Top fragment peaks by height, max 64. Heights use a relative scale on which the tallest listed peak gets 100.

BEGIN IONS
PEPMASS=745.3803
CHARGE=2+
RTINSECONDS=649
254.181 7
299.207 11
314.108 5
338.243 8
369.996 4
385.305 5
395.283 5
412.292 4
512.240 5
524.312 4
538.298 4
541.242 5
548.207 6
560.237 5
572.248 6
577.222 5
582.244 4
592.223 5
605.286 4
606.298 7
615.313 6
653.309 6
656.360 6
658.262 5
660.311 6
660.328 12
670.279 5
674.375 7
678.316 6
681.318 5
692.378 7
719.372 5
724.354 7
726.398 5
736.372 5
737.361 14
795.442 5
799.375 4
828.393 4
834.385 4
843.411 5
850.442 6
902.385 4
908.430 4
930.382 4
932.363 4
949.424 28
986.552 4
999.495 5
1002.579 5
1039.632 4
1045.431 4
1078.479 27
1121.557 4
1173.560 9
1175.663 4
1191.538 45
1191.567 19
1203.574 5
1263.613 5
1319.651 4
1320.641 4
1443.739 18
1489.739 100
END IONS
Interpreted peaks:
- 606.30: y(5)
- 719.37: y(6) +I
- 949.42: y(8) +DD
- 1078.48: y(9) +E
- 1191.57: y(10) +L
- 1319.65: y(11) +K
- 660.33: y(11) 2+
- 299.21: b(2) +(+57.02)-LK
- 412.29: b(3) +L
- 656.36: b(5) +ED
- 1173.56: y(10)-H2O
- 524.31: b(4)-NH3
- 736.37: precursor-H2O 2+
Hits:
- (+57.02)-LKLEDDIEGC(+57.02)LK, probable, 85%
PTMs: carbamidomethylation on the N-terminus and carbamidomethylation on C10
Precursor error: -2.2 ppm
Matched intensity: 25%
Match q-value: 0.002
From protein: Calcium-binding and spermatid-specific protein 1 (Cabs1, Q8C633)
Location: 74-85
Species: Mus musculus

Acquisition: The sample was obtained from Mus musculus. Sample details: method: nanoLC-MS/MS, timsTOF Pro. The digestion used trypsin.